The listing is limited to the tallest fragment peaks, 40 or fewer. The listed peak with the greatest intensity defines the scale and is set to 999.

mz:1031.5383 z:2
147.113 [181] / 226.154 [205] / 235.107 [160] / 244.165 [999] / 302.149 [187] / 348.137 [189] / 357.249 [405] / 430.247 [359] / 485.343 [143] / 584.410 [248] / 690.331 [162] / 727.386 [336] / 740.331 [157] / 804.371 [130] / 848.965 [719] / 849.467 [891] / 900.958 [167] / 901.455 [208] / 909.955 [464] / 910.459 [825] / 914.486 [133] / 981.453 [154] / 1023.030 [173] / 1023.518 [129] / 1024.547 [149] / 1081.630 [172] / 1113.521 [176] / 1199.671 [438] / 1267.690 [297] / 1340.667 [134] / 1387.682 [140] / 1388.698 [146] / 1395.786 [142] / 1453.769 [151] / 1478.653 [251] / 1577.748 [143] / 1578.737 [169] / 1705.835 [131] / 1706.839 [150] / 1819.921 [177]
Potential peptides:
- FSMPGFKGEGPEVDVKLPK	99%
Chemical formula: C95H148N22O27S; Monoisotopic mass: 2061.0605 Da; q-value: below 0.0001; From protein: Neuroblast differentiation-associated protein AHNAK (AHNAK, Q09666); Protein's organism: Homo sapiens; Precursor neutral mass: 2061.062 Da
Fragment matches:
y1+	147.113
y2-H2O+	226.154
b2+	235.107
y2+	244.165
int. PGF	302.149
b3-H2O+	348.137
y3+	357.249
int. PGFK	430.247
y4+	485.343
y5+	584.410
y16++	848.965
y16++ isotope	849.467
b17-H2O++	900.958
b17-NH3++	901.455
b17++	909.955
b17++ isotope	910.459
y17++	914.486
b9+	981.453
precursor-NH3++	1023.030
y10+	1081.630
y12+	1267.690
y13+	1395.786
b14+	1478.653
b15+	1577.748
b16+	1705.835
b16+ isotope	1706.839

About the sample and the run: Organisms in this study: Homo sapiens and Mus musculus. Enzymatic digestion was performed using trypsin. The instrument used was Q Exactive.